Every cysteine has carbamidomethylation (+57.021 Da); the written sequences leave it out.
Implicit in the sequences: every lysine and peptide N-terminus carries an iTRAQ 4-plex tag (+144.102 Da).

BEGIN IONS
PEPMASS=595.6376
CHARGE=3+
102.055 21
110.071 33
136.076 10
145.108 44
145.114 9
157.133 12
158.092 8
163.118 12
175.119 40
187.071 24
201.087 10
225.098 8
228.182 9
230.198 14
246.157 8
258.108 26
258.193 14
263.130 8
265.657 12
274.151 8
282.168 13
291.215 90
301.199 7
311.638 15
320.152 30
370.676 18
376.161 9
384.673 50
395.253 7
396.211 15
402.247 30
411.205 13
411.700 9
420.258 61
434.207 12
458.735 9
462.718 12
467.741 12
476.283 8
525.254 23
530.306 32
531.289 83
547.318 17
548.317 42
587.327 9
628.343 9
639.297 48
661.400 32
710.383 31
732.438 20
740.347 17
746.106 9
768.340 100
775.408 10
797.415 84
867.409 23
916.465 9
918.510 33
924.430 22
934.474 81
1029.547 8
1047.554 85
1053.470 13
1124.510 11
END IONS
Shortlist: {"HNENEVGEAIQEK": "99%"}
Modifications: only the fixed ones
Chemical formula: C69[13C]6H121N21[15N]2O27
Monoisotopic mass: 1783.8944 Da
Mass error: -1.9 ppm
Explained intensity: 63%
Bonds covered: 12 of 12
From protein: Aldo-keto reductase family 1 member B7 (Akr1b7, P21300)
Residues: 50-62
Organism: Mus musculus
Precursor neutral mass: 1783.891 Da
Cleavage: one end was not made by the enzyme
Residues the ladder does not order: none
Labelled peaks: y1+ 291.22; y2+ 420.26; y3+ 548.32; y4+ 661.40; y5+ 732.44; y7+ 918.51; b1+ 282.17; b2+ 396.21; b3+ 525.25; b3++ 263.13; b4+ 639.30; b4++ 320.15; b5+ 768.34; b5++ 384.67; b6+ 867.41; b6++ 434.21; b7+ 924.43; b7++ 462.72; b8+ 1053.47; b9+ 1124.51; y2-H2O+ 402.25; y3-H2O+ 530.31; y3-NH3+ 531.29; y3-H2O++ 265.66; b4-NH3++ 311.64; b5-NH3++ 376.16; a5+ 740.35; GE internal 187.07; EA internal 201.09; QE internal 258.11; E immonium 102.06; H immonium 110.07; whole tag 145.11

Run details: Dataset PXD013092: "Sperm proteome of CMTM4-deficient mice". The sample is from Mus musculus. Conditions of this sample: material: sperm; itraq mix: Cmtm4 knockout and wild type. Proteolytic enzyme: trypsin. MS/MS acquired on Q Exactive.